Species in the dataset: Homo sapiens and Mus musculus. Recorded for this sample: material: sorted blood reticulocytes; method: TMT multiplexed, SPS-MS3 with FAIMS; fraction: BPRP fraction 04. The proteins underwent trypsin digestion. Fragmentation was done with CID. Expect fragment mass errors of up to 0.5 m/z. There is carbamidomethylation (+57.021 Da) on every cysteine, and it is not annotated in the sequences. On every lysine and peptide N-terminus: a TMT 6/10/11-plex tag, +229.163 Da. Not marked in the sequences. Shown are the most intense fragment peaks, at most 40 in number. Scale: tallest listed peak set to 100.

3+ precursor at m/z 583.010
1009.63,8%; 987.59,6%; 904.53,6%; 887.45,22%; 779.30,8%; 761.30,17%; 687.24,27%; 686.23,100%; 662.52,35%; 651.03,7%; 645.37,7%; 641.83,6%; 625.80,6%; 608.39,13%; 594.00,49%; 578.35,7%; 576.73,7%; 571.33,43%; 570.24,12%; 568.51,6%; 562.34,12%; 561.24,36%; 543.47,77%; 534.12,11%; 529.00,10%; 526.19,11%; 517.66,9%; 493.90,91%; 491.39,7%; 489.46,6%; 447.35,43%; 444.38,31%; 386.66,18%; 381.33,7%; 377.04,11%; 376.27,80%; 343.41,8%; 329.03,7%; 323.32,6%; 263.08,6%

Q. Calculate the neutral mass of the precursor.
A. A neutral mass of 1746.008 Da follows from (m/z − 1.00728) × 3.

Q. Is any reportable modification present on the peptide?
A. The answer is no.

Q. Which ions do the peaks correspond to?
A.
343.41: b1
376.27: y1
381.33: y5^2+
386.66: b5^2+
444.38: b6^2+
447.35: y2
493.90: b7^2+
526.19: a3
543.47: b8^2+
561.24: y3
562.34: y3 M+1
594.00: b9^2+
608.39: b4-17
641.83: b10-18^2+
651.03: b10^2+
662.52: y4
686.23: b11^2+
761.30: y5
887.45: b6

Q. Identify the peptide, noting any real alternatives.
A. IPNAFDVVTNAK - very strong

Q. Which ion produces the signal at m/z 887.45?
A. m/z 887.45 is labelled b6, which refers to the first 6 residues (IPNAFD), charge 1+.

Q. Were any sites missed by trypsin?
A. No missed sites.

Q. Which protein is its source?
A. Mitogen-activated protein kinase 7 (MAPK7, Q13164, Homo sapiens), residues 86 to 97 (other genes whose proteins hold it: 1).